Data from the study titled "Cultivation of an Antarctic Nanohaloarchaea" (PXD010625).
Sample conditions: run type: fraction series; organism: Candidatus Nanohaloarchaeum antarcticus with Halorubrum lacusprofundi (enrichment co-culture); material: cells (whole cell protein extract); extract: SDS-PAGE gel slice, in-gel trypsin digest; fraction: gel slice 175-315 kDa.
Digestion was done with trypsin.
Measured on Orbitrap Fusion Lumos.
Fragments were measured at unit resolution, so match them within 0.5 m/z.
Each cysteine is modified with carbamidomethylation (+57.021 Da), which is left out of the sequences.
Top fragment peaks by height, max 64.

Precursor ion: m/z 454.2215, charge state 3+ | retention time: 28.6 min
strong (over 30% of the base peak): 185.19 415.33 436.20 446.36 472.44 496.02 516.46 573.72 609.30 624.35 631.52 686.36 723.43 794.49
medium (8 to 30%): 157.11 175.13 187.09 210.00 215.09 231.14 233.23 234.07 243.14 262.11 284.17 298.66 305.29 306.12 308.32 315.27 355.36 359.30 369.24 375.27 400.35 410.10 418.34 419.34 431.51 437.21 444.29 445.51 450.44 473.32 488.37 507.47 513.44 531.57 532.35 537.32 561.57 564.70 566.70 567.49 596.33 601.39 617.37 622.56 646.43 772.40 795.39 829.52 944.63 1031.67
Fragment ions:
| m/z | ion |
|---|---|
| 175.13 | y1 +R |
| 359.30 | y3 +LA |
| 472.44 | y4 +L |
| 609.30 | y5 +H |
| 305.29 | y5 2+ |
| 772.40 | y6 +Y |
| 829.52 | y7 +G |
| 415.33 | y7 2+ |
| 944.63 | y8 +D |
| 1031.67 | y9 +S |
| 516.46 | y9 2+ |
| 573.72 | y10 2+ +D |
| 631.52 | y11 2+ +D |
| 215.09 | b2 +VD |
| 445.51 | b8 2+ |
| 436.20 | b8-H2O 2+ |
| 187.09 | a2 |
| 473.32 | y4 isotope |
Matches:
1. VDDSDGYHLLAR: 99%
Molecular formula: C58H89N17O21
Monoisotopic mass: 1359.6419 Da
Matched intensity: 34%
Precursor neutral mass: 1359.643 Da
Residues the ladder does not order: L10-A11